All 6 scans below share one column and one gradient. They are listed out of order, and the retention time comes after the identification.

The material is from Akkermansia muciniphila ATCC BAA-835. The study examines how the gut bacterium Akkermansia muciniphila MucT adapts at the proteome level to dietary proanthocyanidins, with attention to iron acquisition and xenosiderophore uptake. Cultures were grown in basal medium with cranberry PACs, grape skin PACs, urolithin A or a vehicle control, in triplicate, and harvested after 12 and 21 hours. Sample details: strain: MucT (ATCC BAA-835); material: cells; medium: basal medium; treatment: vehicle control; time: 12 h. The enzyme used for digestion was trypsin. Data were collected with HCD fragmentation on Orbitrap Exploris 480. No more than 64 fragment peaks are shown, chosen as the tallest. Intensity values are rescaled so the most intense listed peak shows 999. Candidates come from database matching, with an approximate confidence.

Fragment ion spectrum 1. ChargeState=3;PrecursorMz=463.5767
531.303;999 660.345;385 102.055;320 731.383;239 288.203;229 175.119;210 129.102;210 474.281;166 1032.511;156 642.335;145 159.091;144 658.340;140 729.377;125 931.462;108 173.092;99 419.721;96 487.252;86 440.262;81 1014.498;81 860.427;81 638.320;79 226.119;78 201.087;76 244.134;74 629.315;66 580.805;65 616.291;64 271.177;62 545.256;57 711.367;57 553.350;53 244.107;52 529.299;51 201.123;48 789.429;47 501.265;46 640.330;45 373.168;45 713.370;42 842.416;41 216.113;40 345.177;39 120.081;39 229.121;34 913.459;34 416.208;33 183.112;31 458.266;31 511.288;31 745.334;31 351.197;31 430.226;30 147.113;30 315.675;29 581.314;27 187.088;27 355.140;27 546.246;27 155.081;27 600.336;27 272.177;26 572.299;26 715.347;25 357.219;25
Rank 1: LDKTAEAEGWLR 0.99
Fragment annotation:
- y1, 175.119
- y2, 288.203
- y3, 474.281
- y4, 531.303
- y5, 660.345
- y6, 731.383
- y7, 860.427
- y8, 931.462
- y9, 1032.511
- y10²⁺, 580.805
- y11²⁺, 638.320
- b2, 229.121
- b5, 529.299
- b6, 658.340
- b7, 729.377
- y2-NH3, 271.177
- y5-H2O, 642.335
- y6-H2O, 713.370
- y7-H2O, 842.416
- y8-H2O, 913.459
- y9-H2O, 1014.498
- y10-NH3²⁺, 572.299
- y11-H2O²⁺, 629.315
- b5-H2O, 511.288
- b6-H2O, 640.330
- b7-H2O, 711.367
- a2, 201.123
- int TA-H2O, 155.081
- int TA, 173.092
- int AE, 201.087
- int GW-CO, 216.113
- int GW, 244.107
- int DKT, 345.177
- int KTAE, 430.226
- imm E, 102.055
- imm W, 159.091
Eluted at 24.3 min

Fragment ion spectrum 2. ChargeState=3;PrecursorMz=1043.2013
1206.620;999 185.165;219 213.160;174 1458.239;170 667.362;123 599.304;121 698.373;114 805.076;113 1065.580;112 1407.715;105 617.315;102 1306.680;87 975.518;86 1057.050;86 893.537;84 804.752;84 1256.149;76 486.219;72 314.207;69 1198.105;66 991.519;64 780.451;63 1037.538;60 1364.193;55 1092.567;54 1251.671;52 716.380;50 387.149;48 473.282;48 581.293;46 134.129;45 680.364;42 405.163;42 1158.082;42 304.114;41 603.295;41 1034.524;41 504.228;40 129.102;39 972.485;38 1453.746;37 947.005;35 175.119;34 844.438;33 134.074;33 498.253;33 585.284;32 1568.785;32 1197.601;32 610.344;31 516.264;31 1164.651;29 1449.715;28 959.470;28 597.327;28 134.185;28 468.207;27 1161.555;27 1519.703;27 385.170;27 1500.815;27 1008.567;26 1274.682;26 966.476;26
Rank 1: VLTSDTVPMAYGPKVDCVSVGDLLGHAVQR 0.99
Fragment annotation:
- y1, 175.119
- y4, 473.282
- y5, 610.344
- y6, 667.362
- y7, 780.451
- y8, 893.537
- y9, 1008.567
- y10, 1065.580
- y11, 1164.651
- y12, 1251.671
- y14, 1453.746
- y15, 1568.785
- y18²⁺, 947.005
- y19²⁺, 975.518
- y20²⁺, 1057.050
- y21²⁺, 1092.567
- y22²⁺, 1158.082
- y23²⁺, 1206.620
- y24²⁺, 1256.149
- y25²⁺, 1306.680
- y26²⁺, 1364.193
- y27²⁺, 1407.715
- y28²⁺, 1458.239
- y28³⁺, 972.485
- b2, 213.160
- b3, 314.207
- b5, 516.264
- b6, 617.315
- b7, 716.380
- y9-NH3, 991.519
- y23-H2O²⁺, 1197.601
- y23-NH3²⁺, 1198.105
- y28-NH3²⁺, 1449.715
- b5-H2O, 498.253
- b6-H2O, 599.304
- b7-H2O, 698.373
- a2, 185.165
- p-NH3³⁺, 1037.538
- int TSD, 304.114
- int TSDT, 405.163
Eluted at 39.0 min

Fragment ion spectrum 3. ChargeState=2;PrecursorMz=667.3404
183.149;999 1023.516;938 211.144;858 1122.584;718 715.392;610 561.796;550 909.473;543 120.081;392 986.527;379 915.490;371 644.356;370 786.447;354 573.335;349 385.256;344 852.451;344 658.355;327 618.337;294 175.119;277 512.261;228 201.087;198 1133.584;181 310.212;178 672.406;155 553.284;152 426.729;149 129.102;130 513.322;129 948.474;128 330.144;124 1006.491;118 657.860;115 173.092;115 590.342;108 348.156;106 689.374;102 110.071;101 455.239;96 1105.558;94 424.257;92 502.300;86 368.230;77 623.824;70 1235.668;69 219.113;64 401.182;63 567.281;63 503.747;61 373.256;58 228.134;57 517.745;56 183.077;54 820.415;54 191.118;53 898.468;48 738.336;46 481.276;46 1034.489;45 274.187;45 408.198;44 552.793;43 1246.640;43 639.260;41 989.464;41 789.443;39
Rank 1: EAFAENVAEVVR 0.99
Fragment annotation:
- y1, 175.119
- y2, 274.187
- y3, 373.256
- y4, 502.300
- y5, 573.335
- y6, 672.406
- y7, 786.447
- y8, 915.490
- y9, 986.527
- b2, 201.087
- b3, 348.156
- y8-NH3, 898.468
- b2-H2O, 183.077
- b3-H2O, 330.144
- b4-H2O, 401.182
- a2, 173.092
- imm F, 120.081
Eluted at 28.9 min

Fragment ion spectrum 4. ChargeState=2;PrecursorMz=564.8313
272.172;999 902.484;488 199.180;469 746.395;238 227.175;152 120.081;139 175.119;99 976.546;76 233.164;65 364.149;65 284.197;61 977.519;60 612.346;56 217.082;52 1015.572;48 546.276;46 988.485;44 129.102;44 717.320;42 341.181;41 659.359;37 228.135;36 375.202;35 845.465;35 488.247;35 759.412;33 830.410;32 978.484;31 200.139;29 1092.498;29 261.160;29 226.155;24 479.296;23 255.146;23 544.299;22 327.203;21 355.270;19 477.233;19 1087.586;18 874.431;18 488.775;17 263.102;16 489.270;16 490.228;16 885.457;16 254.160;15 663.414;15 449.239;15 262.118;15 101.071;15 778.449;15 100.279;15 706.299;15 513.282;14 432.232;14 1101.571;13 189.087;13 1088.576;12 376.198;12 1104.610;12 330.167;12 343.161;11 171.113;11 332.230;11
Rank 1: LLGVSLNWAR 0.99
Fragment annotation:
- y1, 175.119
- y3, 432.232
- y4, 546.276
- y5, 659.359
- y6, 746.395
- y7, 845.465
- y8, 902.484
- y9, 1015.572
- b2, 227.175
- b3, 284.197
- y8-NH3, 885.457
- a2, 199.180
- int LG, 171.113
- int LN-CO, 200.139
- int LN, 228.135
Probable second peptide in the scan: LFNLVQPTDAIFGKK [z=3] - b2 261.160, y3 332.230, b3 375.202, y4 479.296, y6 663.414, y7 778.449, y9 976.546, y10 1104.610
Eluted at 37.1 min

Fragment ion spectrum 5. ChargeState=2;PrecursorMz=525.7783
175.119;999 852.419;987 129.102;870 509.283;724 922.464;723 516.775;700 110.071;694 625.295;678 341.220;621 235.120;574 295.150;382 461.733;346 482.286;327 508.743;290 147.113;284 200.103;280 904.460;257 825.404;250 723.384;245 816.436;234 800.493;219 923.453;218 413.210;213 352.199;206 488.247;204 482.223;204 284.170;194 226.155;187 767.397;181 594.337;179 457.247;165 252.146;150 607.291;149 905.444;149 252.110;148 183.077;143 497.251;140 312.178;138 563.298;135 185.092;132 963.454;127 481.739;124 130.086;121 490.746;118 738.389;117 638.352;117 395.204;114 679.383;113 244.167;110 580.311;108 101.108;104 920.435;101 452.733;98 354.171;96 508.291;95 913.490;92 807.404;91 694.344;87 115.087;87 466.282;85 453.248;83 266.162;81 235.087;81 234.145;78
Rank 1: KPSIPDEHK 0.90
Fragment annotation:
- y1, 147.113
- y2, 284.170
- y3, 413.210
- y5, 625.295
- y6, 738.389
- y7, 825.404
- y8, 922.464
- y8²⁺, 461.733
- b2, 226.155
- b6, 638.352
- b7, 767.397
- b8, 904.460
- b8²⁺, 452.733
- y1-H2O, 129.102
- y1-NH3, 130.086
- y2-H2O, 266.162
- y3-H2O, 395.204
- y5-H2O, 607.291
- y7-H2O, 807.404
- y8-NH3, 905.444
- a1, 101.108
- p-H2O²⁺, 516.775
- imm H, 110.071
Eluted at 7.8 min

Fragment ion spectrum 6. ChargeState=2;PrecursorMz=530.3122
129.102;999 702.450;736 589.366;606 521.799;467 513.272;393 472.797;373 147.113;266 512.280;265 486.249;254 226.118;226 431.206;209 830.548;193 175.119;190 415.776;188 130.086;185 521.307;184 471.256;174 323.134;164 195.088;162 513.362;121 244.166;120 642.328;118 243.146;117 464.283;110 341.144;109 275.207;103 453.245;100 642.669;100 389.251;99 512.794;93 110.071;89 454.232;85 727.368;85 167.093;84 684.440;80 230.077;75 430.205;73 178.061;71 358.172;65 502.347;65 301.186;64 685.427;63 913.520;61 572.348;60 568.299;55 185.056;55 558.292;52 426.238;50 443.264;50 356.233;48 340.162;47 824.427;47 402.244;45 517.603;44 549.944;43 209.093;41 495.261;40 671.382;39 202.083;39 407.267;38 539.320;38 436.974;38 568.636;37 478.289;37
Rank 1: DNKLSLNKK 0.99
Fragment annotation:
- y1, 147.113
- y2, 275.207
- y3, 389.251
- y5, 589.366
- y6, 702.450
- y7, 830.548
- y7²⁺, 415.776
- y8²⁺, 472.797
- b2, 230.077
- b3, 358.172
- b4, 471.256
- b5, 558.292
- y1-H2O, 129.102
- y1-NH3, 130.086
- y6-H2O, 684.440
- y6-NH3, 685.427
- y7-NH3²⁺, 407.267
- y8-NH3²⁺, 464.283
- b3-H2O, 340.162
- b3-NH3, 341.144
- b4-H2O, 453.245
- b4-NH3, 454.232
- a2, 202.083
- a4, 443.264
- p-H2O²⁺, 521.307
- p-NH3²⁺, 521.799
- int NK, 243.146
Eluted at 8.3 min